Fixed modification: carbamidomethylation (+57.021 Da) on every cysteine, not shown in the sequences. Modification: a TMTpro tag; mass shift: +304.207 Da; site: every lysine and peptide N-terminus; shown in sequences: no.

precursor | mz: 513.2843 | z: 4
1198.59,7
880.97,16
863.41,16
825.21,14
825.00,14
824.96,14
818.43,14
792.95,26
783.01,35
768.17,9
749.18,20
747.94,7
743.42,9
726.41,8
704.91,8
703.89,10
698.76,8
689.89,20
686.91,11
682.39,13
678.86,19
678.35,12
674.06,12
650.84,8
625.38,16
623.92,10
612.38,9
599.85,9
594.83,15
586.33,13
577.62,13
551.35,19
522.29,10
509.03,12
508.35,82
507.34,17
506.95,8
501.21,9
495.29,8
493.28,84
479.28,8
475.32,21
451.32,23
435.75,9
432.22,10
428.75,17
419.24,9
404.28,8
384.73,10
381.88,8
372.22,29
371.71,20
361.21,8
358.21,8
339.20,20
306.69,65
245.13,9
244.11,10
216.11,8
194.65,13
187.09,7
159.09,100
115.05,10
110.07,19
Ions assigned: imm H 110.07, imm W 159.09, internal-GW 244.11, internal-MI 245.13, b3++ 306.69, y3-NH3++ 339.20, b4++ 372.22, b1 404.28, b5++ 428.75, y1 451.32, b2 475.32, b6++ 493.28, internal-EWQG 501.21, y2 508.35, precursor-NH3++++ 509.03, b7++ 586.33, b3 612.38, b9++ 678.86, b4 743.42
Top candidate: VAHMIEWQGWGK
Certainty: 99%
Other candidates: none in contention
Chemical formula: C83[13C]14H146N20[15N]4O22S
Theoretical neutral mass: 2049.1115 Da
Mass error: -1.7 ppm
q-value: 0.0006
Observed mass: 2049.108 Da

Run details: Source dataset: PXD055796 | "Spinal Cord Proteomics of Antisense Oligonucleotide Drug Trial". The sample was obtained from Homo sapiens. Conditions of this sample: run type: fraction series; material: spinal cord tissue; extract: high-pH reversed-phase peptide fraction; fraction: 24. Enzyme used for proteolysis: trypsin. Precursors were fragmented using HCD; instrument: Orbitrap Astral.